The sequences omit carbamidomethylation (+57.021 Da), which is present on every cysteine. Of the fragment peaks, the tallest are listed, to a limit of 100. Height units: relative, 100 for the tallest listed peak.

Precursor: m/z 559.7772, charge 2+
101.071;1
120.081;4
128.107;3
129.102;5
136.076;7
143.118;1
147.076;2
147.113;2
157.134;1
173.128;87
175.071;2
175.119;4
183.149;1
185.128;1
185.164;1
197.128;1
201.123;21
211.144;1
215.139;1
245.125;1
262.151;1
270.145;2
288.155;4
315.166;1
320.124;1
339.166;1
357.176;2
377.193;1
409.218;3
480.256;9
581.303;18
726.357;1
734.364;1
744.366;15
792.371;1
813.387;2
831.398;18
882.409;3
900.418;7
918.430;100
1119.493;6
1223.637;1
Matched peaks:
y1 175.119
y2 262.151
y3 409.218
y4 480.256
y5 581.303
y6 744.366
y7 831.398
y8 918.430
b2 201.123
b3 288.155
y2-NH3 245.125
y6-H2O 726.357
y7-H2O 813.387
y8-H2O 900.418
b3-H2O 270.145
b4-H2O 357.176
a2 173.128
internal-SS-CO 147.076
internal-SS 175.071
imm. F 120.081
imm. Y 136.076
Top hit: SISSYTAFSR
Probability: 99%
Other candidates: none
Modifications: none | Molecular formula: C49H75N13O17 | Precursor error: -0.5 ppm | Matched intensity: 89% | Bonds covered: 8 of 9 | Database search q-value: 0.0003

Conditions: The sample was taken from Nicotiana benthamiana. The protein sample was treated with trypsin for digestion. Peaks come from MaxQuant's processed lists, in which most multiply charged fragments are given as 1+.